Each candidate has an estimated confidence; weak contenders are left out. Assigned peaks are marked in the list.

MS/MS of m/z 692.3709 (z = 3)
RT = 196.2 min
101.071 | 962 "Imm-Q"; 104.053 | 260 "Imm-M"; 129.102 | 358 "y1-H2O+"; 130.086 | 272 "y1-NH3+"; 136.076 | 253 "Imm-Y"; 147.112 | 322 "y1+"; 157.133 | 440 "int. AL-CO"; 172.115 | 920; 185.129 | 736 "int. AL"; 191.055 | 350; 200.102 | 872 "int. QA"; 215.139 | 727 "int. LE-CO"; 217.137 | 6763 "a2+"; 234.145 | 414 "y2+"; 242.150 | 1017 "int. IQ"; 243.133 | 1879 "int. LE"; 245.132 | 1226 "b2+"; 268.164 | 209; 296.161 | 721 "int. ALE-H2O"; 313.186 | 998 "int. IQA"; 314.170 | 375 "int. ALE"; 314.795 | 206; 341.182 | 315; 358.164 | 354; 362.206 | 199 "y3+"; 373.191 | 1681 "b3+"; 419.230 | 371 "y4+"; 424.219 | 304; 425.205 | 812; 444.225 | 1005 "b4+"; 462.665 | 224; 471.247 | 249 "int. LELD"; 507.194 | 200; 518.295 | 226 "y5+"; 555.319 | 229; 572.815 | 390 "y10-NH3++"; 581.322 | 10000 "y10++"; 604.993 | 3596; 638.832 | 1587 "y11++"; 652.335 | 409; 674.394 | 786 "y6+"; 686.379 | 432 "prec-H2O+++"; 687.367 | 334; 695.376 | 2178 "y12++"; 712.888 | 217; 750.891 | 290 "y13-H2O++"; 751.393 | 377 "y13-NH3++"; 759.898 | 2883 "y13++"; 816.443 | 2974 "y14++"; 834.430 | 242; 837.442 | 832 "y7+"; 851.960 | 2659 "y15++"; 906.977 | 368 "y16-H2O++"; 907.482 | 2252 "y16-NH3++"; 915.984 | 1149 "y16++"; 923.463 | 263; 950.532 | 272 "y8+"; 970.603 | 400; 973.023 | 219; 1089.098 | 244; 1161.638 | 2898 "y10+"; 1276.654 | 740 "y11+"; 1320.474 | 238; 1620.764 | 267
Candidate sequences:
* MIQALELDPNLYRVGQSK [very high]
Formula: C91H151N25O28S | Calculated monoisotopic mass: 2074.0881 Da | Cleavages seen: 15 of 17 | Source protein: Myosin-14 (MYH14, Q7Z406) | Organism: Homo sapiens | Precursor neutral mass: 2074.091 Da | Residues whose order the peaks leave open: M1-I2, P9-N10

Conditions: In terms of species, the sample is from Homo sapiens. Sample conditions: material: colorectal tissue, microdissected cells (FFPE); clinical group: adenoma. Proteins were digested with trypsin. Fragmentation mode: HCD.